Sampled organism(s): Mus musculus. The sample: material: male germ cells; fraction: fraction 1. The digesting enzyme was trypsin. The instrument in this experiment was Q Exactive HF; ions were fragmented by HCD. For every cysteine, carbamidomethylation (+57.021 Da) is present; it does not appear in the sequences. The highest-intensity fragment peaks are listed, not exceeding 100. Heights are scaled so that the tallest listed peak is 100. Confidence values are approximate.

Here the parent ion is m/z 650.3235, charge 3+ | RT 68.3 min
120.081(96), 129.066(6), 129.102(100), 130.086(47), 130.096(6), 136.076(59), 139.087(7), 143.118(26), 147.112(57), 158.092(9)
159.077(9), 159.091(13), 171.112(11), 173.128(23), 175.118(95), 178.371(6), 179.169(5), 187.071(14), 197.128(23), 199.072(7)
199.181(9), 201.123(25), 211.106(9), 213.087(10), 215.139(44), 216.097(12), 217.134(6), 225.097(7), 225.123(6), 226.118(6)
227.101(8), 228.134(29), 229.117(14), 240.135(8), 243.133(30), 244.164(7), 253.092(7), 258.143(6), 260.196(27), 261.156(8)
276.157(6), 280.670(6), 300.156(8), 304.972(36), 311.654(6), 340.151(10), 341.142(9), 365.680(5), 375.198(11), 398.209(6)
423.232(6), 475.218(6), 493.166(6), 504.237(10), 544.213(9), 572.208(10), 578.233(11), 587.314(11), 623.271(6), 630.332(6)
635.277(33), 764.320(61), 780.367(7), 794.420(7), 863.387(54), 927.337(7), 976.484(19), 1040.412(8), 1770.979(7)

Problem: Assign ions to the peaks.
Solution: 175.118 = y1 +R, 375.198 = y3 +AE, 504.237 = y4 +E, 635.277 = y5 +M, 764.320 = y6 +E, 863.387 = y7 +V, 976.484 = y8 +L, 228.134 = b2 +VQ, 630.332 = b6, 158.092 = y1-NH3, 211.106 = b2-NH3

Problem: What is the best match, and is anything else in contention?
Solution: VQTSTLSQQLVEMEAER
Estimated probability: 0.99
Other candidates: none

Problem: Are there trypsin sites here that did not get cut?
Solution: No missed cleavages.

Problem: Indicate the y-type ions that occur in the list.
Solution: y1, y3, y4, y5, y6, y7 and y8.